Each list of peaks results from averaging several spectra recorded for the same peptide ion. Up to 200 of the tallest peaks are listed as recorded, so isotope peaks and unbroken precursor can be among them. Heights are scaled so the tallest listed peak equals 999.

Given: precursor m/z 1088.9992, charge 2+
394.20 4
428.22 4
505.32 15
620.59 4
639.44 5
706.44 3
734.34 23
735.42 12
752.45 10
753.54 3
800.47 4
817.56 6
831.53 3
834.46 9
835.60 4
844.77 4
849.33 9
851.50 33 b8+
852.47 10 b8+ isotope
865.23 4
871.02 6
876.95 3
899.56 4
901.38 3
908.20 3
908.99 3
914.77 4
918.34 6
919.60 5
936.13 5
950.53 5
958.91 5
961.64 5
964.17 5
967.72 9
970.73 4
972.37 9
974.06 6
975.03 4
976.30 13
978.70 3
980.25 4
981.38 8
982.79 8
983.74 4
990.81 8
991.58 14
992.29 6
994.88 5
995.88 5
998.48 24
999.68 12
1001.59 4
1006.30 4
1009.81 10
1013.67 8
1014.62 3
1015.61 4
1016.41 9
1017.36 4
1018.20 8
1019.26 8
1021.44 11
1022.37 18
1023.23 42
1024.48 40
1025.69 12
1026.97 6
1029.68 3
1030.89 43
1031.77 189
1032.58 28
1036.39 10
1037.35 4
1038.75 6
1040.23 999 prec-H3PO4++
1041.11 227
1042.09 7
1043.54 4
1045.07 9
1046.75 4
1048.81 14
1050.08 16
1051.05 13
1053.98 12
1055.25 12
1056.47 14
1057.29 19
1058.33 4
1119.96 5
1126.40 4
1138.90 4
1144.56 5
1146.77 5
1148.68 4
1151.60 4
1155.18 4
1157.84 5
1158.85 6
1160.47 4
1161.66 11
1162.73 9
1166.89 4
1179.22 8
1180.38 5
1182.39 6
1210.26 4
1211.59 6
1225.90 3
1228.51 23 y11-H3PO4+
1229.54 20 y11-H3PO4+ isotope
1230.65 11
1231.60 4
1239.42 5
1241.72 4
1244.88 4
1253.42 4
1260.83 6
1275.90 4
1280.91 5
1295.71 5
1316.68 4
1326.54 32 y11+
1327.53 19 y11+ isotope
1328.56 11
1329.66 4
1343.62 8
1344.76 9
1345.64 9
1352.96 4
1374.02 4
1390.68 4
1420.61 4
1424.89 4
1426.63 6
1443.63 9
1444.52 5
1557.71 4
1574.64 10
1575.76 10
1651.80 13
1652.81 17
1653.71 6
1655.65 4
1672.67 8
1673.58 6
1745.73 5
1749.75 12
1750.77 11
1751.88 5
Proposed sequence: KNNAPNLVFYS(+79.97)DNDGLTSK (confidence 99%)
PTMs: phosphorylation on S11; Formula: C91H142N25O35P; Taxon: Plasmodium falciparum; Stretches of unproven order: K1-V8, F9-K19

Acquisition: The sample comes from Plasmodium falciparum. Precursor fragmentation: CID. Expect fragment mass errors of up to 0.5 m/z.